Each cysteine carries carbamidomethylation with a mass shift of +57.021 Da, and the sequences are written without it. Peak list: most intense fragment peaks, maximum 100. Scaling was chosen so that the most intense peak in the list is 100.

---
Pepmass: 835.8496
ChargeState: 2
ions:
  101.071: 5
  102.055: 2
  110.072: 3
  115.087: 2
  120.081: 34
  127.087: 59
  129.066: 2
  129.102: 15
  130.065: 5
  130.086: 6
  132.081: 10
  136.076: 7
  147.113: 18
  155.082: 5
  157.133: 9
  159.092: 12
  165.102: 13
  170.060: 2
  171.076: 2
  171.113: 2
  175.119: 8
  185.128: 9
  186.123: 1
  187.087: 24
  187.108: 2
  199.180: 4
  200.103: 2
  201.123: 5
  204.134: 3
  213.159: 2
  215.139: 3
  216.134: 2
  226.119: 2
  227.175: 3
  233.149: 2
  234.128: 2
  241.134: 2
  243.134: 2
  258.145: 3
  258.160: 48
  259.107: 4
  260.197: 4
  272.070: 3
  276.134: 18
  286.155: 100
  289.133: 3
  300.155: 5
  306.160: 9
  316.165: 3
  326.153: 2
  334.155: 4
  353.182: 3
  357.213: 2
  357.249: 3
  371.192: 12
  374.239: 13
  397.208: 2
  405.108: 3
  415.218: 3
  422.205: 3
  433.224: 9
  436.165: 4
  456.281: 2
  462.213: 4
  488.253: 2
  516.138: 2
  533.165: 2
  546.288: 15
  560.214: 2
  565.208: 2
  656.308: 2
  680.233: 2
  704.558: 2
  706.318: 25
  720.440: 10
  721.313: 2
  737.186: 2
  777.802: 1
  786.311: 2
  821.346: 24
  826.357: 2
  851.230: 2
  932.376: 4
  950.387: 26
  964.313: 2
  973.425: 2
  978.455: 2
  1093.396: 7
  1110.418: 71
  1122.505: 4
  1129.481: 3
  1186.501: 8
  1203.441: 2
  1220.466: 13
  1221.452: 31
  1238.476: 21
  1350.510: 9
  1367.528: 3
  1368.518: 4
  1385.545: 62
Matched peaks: Q immonium (101.071), E immonium (102.055), F immonium (120.081), y1-H2O (129.102), y1-NH3 (130.086), y1 (147.113), W immonium (159.092), a2 (258.160), y2 (260.197), FQ internal (276.134), b2 (286.155), WF-CO internal (306.160), WF internal (334.155), y3-NH3 (357.213), y3 (374.239), CED internal (405.108), b3 (433.224), FQC internal (436.165), WFQ internal (462.213), QCED internal (533.165), y5 (546.288), FQCE internal (565.208), y6 (706.318), b5 (721.313), y12-NH3++ (777.802), y12++ (786.311), y7 (821.346), y8-H2O (932.376), y8 (950.387), y9-NH3 (1093.396), y9 (1110.418), y10-H2O (1220.466), y10-NH3 (1221.452), y10 (1238.476), y11-H2O (1367.528), y11-NH3 (1368.518), y11 (1385.545)
Top hit: VWFQCEDCGDNLK
Certainty: 99%
Other contenders: -
Elemental formula: C71H103N19O24S2 | Calculated mass: 1669.6865 Da | Cleavages seen: 11 of 12 | Measured neutral mass: 1669.685 Da

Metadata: Taxon: Nicotiana benthamiana. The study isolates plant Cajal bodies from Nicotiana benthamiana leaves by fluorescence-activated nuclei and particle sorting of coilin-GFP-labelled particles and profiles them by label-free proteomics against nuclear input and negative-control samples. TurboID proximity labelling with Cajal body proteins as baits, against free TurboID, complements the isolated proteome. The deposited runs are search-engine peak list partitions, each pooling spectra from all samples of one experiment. Experimental condition: material: leaf; extract: streptavidin-enriched biotinylated proteins; treatment: biotin labelling; method: Q Exactive HF, top7; pooled peak list. Digested with trypsin. Fragment m/z values are singly charged equivalents where a charge could be assigned, and as recorded otherwise.